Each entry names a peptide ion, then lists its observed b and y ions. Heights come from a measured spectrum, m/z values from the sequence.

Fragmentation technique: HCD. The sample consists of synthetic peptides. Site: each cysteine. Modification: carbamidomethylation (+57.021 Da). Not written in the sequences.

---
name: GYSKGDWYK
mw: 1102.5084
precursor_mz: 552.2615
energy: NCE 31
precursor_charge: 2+
Mz: [147.113, 221.092, 308.124, 310.176, 398.703, 442.219, 493.241, 496.255, 523.751, 608.267, 611.282, 668.304, 794.347, 796.399, 883.431, 957.410]
intensity: [54, 38, 6, 27, 12, 51, 3, 32, 17, 25, 3, 100, 22, 34, 97, 13]
assignment: ["y1", "b2", "b3", "y2", "y6(2+)", "y7(2+)", "b5", "y3", "y8(2+)", "b6", "y4", "y5", "b7", "y6", "y7", "b8"]

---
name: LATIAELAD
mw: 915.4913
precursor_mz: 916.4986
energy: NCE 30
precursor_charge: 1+
Mz: [185.128, 205.082, 286.176, 399.260, 470.297, 599.340, 712.424]
intensity: [38, 16, 100, 31, 41, 81, 24]
assignment: ["b2", "y2", "b3", "b4", "b5", "b6", "b7"]

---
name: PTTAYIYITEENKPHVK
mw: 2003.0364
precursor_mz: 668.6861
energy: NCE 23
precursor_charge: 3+
Mz: [147.113, 199.108, 300.155, 371.193, 480.293, 534.256, 541.285, 647.340, 679.359, 735.901, 810.403, 817.433, 851.473, 852.951, 903.475, 953.999, 1081.564]
intensity: [4, 28, 4, 8, 16, 4, 8, 12, 12, 12, 4, 28, 4, 24, 100, 52, 8]
assignment: ["y1", "b2", "b3", "b4", "y4", "b5", "y9(2+)", "b6", "y11(2+)", "y12(2+)", "b7", "y13(2+)", "y7", "y14(2+)", "y15(2+)", "y16(2+)", "y9"]

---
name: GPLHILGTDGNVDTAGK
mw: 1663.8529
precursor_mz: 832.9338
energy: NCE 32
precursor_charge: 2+
Mz: [147.113, 155.081, 204.134, 268.166, 275.171, 376.219, 405.224, 491.246, 518.309, 587.814, 590.314, 631.393, 688.414, 699.355, 761.379, 804.423, 876.406, 904.489, 977.453, 1034.475, 1075.553, 1147.559, 1174.621, 1260.643, 1289.648, 1390.696, 1397.702, 1461.733, 1510.786, 1518.755]
intensity: [13, 12, 38, 4, 23, 33, 57, 31, 95, 5, 11, 40, 6, 34, 32, 4, 11, 9, 20, 79, 13, 100, 7, 49, 10, 6, 7, 8, 5, 6]
assignment: ["y1", "b2", "y2", "b3", "y3", "y4", "b4", "y5", "b5", "b12(2+)", "y6", "b6", "b7", "y14(2+)", "y8", "y16(2+)", "y9", "b9", "y10", "y11", "b11", "y12", "b12", "y13", "b13", "b14", "y14", "b15", "y15", "b16"]

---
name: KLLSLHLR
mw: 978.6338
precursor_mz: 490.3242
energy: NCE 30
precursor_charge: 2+
Mz: [175.119, 242.186, 288.203, 313.193, 355.270, 369.735, 425.262, 426.277, 442.302, 538.346, 555.386, 625.378, 692.445, 738.462, 805.529, 851.546]
intensity: [10, 8, 4, 2, 6, 8, 10, 7, 2, 10, 1, 47, 1, 100, 1, 53]
assignment: ["y1", "b2", "y2", "y5(2+)", "b3", "y6(2+)", "y3", "y7(2+)", "b4", "y4", "b5", "y5", "b6", "y6", "b7", "y7"]

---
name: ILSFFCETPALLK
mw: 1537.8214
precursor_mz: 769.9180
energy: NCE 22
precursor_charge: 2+
Mz: [147.113, 227.175, 260.197, 314.207, 373.281, 444.318, 461.276, 466.250, 539.784, 541.371, 608.344, 613.318, 642.419, 656.834, 713.376, 768.375, 771.461, 897.417, 931.492, 998.465, 1078.560, 1166.555, 1225.629, 1279.639, 1312.661, 1392.723, 1425.745]
intensity: [14, 60, 17, 27, 6, 1, 9, 3, 32, 34, 16, 17, 25, 69, 26, 6, 33, 5, 79, 10, 76, 7, 31, 9, 100, 7, 3]
assignment: ["y1", "b2", "y2", "b3", "y3", "y4", "b4", "y8(2+)", "y9(2+)", "y5", "b5", "y10(2+)", "y6", "y11(2+)", "y12(2+)", "b6", "y7", "b7", "y8", "b8", "y9", "b10", "y10", "b11", "y11", "b12", "y12"]

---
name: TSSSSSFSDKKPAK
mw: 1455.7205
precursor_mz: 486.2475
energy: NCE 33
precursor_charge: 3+
Mz: [147.113, 189.087, 218.150, 286.200, 315.203, 387.229, 443.298, 460.764, 504.280, 547.796, 571.393, 591.312, 634.828, 678.344, 686.420, 773.452, 920.520, 1007.552, 1094.584, 1181.616]
intensity: [13, 34, 7, 5, 38, 3, 9, 7, 16, 31, 12, 36, 100, 50, 6, 19, 10, 9, 6, 1]
assignment: ["y1", "b2", "y2", "y5(2+)", "y3", "y7(2+)", "y4", "y8(2+)", "y9(2+)", "y10(2+)", "y5", "y11(2+)", "y12(2+)", "y13(2+)", "y6", "y7", "y8", "y9", "y10", "y11"]

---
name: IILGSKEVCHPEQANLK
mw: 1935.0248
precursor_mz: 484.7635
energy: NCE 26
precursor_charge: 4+
Mz: [147.113, 227.175, 400.219, 468.749, 484.914, 513.924, 532.931, 570.626, 598.298, 608.321, 662.819, 770.383, 798.894, 799.431]
intensity: [2, 10, 10, 1, 2, 3, 15, 100, 2, 30, 3, 2, 6, 4]
assignment: ["y1", "b2", "y7(2+)", "y8(2+)", "y12(3+)", "y13(3+)", "y14(3+)", "y15(3+)", "y10(2+)", "y16(3+)", "y11(2+)", "y13(2+)", "y14(2+)", "y7"]

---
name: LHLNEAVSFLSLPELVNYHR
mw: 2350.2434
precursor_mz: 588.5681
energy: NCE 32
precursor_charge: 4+
Mz: [175.119, 251.150, 295.146, 304.164, 312.178, 339.682, 343.182, 364.234, 389.216, 401.222, 432.732, 465.743, 475.241, 478.277, 506.267, 514.270, 570.812, 589.284, 607.320, 614.328, 670.870, 678.357, 688.353, 744.404, 777.425, 787.920, 801.437, 864.457, 930.479, 994.515, 1011.526, 1027.532, 1140.616, 1227.648]
intensity: [7, 9, 2, 4, 4, 6, 2, 6, 2, 2, 4, 2, 5, 5, 2, 100, 12, 26, 27, 16, 11, 42, 16, 2, 16, 4, 16, 8, 8, 2, 7, 65, 4, 6]
assignment: ["y1", "b2", "y4(2+)", "b5(2+)", "y2", "b6(2+)", "y8(3+)", "b3", "b7(2+)", "y6(2+)", "b8(2+)", "y7(2+)", "y3", "b4", "b9(2+)", "y8(2+)", "y9(2+)", "y4", "b5", "y10(2+)", "y11(2+)", "b6", "y5", "y12(2+)", "b7", "y13(2+)", "y6", "b8", "y7", "y17(2+)", "b9", "y8", "y9", "y10"]